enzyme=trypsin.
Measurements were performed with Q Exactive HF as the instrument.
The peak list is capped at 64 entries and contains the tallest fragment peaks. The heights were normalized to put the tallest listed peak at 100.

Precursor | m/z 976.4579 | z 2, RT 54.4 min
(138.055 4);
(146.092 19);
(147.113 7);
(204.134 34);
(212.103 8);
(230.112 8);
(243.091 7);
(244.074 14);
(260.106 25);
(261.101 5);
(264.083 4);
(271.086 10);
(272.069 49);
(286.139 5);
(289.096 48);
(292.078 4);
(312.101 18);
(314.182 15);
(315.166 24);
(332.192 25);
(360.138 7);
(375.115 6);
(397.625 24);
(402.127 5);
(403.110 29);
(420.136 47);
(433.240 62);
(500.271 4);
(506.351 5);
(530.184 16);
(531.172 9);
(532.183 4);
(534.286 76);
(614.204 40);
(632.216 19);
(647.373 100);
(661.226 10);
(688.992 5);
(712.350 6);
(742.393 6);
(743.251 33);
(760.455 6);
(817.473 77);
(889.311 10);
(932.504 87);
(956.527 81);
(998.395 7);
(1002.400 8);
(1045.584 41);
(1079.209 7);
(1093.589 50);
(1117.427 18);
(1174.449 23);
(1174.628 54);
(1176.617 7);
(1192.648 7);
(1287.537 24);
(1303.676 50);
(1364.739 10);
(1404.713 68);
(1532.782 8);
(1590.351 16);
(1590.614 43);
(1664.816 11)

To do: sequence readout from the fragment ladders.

Precursor (2+) at m/z 976.4579: neutral mass 1950.901 Da.

Start at 19.018 (water plus a proton) and follow the y series from the C-terminus:
y1 147.113: +128.095 = K
y2 204.134: +57.021 = G
y3 332.192: +128.058 = Q
y4 433.240: +101.048 = T
y5 534.286: +101.046 = T
y6 647.373: +113.087 = L/I
y7 760.455: +113.082 = L/I
y8 817.473: +57.018 = G
y9 932.504: +115.031 = D
y10 1045.584: +113.080 = L/I
y11 1174.628: +129.044 = E
y12 1303.676: +129.048 = E
y13 1404.713: +101.037 = T
y14 1532.782: +128.069 = Q
From the final y ion to the full peptide (MH+): 419.13 = an unread stretch

b series, N-terminal end first, starting from the mass of a proton (1.007):
b2 289.096: +288.089 = maybe C(+57.02) + Q; order not shown
b3 420.136: +131.040 = M

Result: [288.089 Da]MQTEELDGLLTTQGK, incomplete where a mass is shown. Each L may be isoleucine.

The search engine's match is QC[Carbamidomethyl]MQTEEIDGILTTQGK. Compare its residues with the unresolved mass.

- QC[Carbamidomethyl]: calculated 288.089, observed 288.089
The whole peptide comes to 1950.903 Da, against 1950.901 measured.

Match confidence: 99%
Explained peaks: y6 at 647.373, y9 at 932.504, y8 at 817.473, y5 at 534.286, y13 at 1404.713, y4 at 433.240, y11 at 1174.628, y12 at 1303.676, b2-NH3 at 272.069, b2 at 289.096, b3 at 420.136, y10 at 1045.584, y2 at 204.134, b3-NH3 at 403.110, MQ internal at 260.106, y3 at 332.192, y3-NH3 at 315.166, b11-H2O at 1287.537, b10-H2O at 1174.449, b5-NH3 at 632.216, b9-H2O at 1117.427, b4-H2O at 530.184, y3-H2O at 314.182, b2-H2O at 271.086, b7-H2O at 889.311, b4-NH3 at 531.172, QT internal at 230.112, QT-H2O internal at 212.103, b8-H2O at 1002.400, y14 at 1532.782, y1 at 147.113, TEE internal at 360.138, y7 at 760.455, a2 at 261.101, b3-H2O at 402.127, IDG internal at 286.139, C[Carbamidomethyl]M internal at 292.078, C[Carbamidomethyl]M-CO internal at 264.083